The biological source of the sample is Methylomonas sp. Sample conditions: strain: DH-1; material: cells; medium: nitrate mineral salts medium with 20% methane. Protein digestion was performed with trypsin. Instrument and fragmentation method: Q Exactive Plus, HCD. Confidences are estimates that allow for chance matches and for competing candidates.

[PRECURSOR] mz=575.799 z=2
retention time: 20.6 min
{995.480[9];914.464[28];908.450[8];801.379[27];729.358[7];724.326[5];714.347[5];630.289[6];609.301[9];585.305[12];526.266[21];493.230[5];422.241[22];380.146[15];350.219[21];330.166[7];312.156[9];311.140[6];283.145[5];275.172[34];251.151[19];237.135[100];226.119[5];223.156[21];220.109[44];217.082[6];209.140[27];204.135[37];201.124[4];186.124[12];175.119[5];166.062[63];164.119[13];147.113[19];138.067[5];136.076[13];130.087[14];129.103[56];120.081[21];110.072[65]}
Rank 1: VHLSEYFAGK (confidence 0.99)
Chemical formula: C54H79N13O15; Matched intensity: 79%; Cleavages seen: 9 of 9; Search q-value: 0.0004; Precursor neutral mass: 1149.583 Da
What each peak is: b2 (237.14), imm(H) (110.07), y1-H2O (129.10), y2 (204.14), y3 (275.17), y8 (914.46), a2 (209.14), y7 (801.38), y4 (422.24), imm(F) (120.08), b3 (350.22), internal-HL-CO (223.16), y9^2 (526.27), internal-HL (251.15), y1 (147.11), internal-SEY (380.15), y1-NH3 (130.09), imm(Y) (136.08), y5 (585.31), y2-H2O (186.12), internal-LSE-H2O (312.16), b6 (729.36), internal-LSE (330.17), internal-SE (217.08), internal-YF (311.14), internal-YF-CO (283.15), y6 (714.35), internal-LSEY (493.23), internal-LS (201.12)